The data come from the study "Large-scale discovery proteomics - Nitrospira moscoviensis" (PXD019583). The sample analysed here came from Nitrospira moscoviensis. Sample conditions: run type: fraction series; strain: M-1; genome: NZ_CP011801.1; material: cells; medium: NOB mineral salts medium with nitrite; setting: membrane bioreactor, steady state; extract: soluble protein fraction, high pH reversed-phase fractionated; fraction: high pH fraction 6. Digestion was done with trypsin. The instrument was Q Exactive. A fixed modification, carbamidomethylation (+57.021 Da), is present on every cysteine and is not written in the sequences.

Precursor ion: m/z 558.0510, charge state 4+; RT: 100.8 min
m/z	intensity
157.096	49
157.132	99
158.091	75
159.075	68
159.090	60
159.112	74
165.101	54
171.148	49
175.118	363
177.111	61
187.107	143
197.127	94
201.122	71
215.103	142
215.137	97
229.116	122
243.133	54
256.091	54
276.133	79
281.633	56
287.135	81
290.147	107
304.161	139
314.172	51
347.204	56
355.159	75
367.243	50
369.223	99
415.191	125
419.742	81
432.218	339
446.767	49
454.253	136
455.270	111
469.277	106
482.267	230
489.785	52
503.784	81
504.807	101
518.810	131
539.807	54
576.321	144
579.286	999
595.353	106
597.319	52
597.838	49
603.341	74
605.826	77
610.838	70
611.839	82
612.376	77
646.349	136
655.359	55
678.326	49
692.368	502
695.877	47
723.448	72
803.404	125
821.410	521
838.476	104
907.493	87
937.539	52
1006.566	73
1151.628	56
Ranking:
- RPLDLKDVVDASVEIFQER (0.99)
PTMs: none; Elemental formula: C98H161N27O32; Mass error: -2.3 ppm; Cleavages seen: 16 of 18; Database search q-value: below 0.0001; Source protein: histidine kinase (NITMOv2_3991, A0A0K2GHE1); Observed mass: 2228.175 Da
Interpreted peaks:
y1	175.118
y2	304.161
y3	432.218
y4	579.286
y4 2+	290.147
y5	692.368
y6	821.410
b3	367.243
b4	482.267
b5	595.353
b6	723.448
b7	838.476
b7 2+	419.742
b8	937.539
b8 2+	469.277
b9 2+	518.810
b10	1151.628
b10 2+	576.321
b11 2+	611.839
b12 2+	655.359
y1-NH3	158.091
y2-NH3	287.135
y3-NH3	415.191
y4-NH3 2+	281.633
y6-H2O	803.404
b12-H2O 2+	646.349
b13-H2O 2+	695.877
int. AS	159.075
int. SV-CO	159.112
int. SV	187.107
int. LD-CO	201.122
int. DV	215.103
int. EI-CO	215.137
int. LD	229.116
int. EI	243.133
int. FQ	276.133
int. DVV	314.172